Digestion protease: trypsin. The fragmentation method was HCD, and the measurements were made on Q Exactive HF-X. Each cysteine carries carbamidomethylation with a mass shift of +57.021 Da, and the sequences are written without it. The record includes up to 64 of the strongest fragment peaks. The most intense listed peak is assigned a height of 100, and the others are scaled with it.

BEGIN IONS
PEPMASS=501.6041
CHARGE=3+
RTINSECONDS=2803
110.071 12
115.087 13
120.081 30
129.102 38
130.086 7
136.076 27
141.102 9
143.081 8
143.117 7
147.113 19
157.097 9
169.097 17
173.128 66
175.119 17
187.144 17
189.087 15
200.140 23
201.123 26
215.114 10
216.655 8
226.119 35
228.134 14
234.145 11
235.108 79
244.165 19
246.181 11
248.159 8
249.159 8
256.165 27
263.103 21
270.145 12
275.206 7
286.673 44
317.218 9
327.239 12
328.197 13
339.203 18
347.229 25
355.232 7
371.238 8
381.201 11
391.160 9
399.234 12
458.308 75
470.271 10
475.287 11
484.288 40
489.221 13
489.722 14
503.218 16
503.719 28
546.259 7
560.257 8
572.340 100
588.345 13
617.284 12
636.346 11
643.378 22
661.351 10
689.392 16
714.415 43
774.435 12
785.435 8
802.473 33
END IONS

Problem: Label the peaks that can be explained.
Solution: y1 (147.113), y2 (234.145), y3 (347.229), y4 (475.287), y5 (572.340), y5²⁺ (286.673), y6 (643.378), y7 (714.415), b2 (263.103), b3 (391.160), y1-H2O (129.102), y1-NH3 (130.086), a2 (235.108), int GVA (228.134), int PQL (339.203), int K[+114.0429]GV (399.234), int K[+114.0429]GVA (470.271), F immonium (120.081)

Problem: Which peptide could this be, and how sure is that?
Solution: DFQK[+114.0429]GVAAPQLSK 0.99

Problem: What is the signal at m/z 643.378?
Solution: m/z 643.378: y6, the last 6 residues (APQLSK), charge 1+.

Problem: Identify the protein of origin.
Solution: 40s ribosomal protein s20 (A0A0F7SJL9), residues 6 to 18.

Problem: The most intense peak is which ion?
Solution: It is y5 at m/z 572.340: the last 5 residues (PQLSK), charge 1+.